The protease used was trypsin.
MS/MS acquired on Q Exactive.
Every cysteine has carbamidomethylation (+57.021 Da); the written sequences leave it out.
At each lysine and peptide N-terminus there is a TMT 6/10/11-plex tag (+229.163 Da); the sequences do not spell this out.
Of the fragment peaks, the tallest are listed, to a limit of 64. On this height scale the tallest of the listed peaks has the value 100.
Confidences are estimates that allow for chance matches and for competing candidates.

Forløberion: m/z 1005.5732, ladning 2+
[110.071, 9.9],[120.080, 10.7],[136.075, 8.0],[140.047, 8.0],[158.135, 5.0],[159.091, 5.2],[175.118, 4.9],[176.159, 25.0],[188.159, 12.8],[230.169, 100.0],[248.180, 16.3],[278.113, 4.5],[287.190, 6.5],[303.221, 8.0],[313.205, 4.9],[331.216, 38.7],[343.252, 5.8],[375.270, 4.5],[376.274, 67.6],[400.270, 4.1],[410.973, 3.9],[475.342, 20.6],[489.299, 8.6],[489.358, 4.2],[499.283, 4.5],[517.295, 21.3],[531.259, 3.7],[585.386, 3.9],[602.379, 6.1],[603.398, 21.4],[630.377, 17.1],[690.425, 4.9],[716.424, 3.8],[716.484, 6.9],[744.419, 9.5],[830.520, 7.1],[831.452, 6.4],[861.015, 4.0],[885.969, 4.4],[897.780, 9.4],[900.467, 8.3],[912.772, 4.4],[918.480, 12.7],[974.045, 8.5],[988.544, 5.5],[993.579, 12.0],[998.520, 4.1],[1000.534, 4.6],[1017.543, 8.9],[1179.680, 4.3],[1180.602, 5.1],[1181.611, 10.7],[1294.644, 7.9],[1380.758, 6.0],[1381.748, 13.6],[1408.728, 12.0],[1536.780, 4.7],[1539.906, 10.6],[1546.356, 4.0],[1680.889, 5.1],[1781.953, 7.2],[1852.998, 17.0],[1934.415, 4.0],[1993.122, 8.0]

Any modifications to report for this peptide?
Modifications to report: none.

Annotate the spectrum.
whole tag = 230.169 | y1 = 376.274 | b1 = 331.216 | y3 = 603.398 | b2 = 517.295 | y2 = 475.342 | b3 = 630.377 | b6 = 918.480 | y6 = 993.579 | b4 = 744.419 | b7 = 1017.543 | a2 = 489.299 | b6-H2O = 900.467 | a1 = 303.221 | Y immonium = 136.075 | b9 = 1294.644 | y5 = 830.520 | y4 = 716.484 | b5 = 831.452 | a3 = 602.379 | y10 = 1380.758 | W immonium = 159.091 | b8 = 1180.602 | b7-NH3 = 1000.534 | b2-H2O = 499.283 | internal-YN = 278.113 | y8 = 1179.680 | y3-H2O = 585.386 | a4 = 716.424

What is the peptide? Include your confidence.
TWLNSSVYNIQVK, high

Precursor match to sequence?
The calculated m/z is 1005.5749, so the error is -1.6 ppm.

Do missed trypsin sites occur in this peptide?
Zero missed sites.

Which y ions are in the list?
y1, y2, y3, y4, y5, y6, y8 and y10.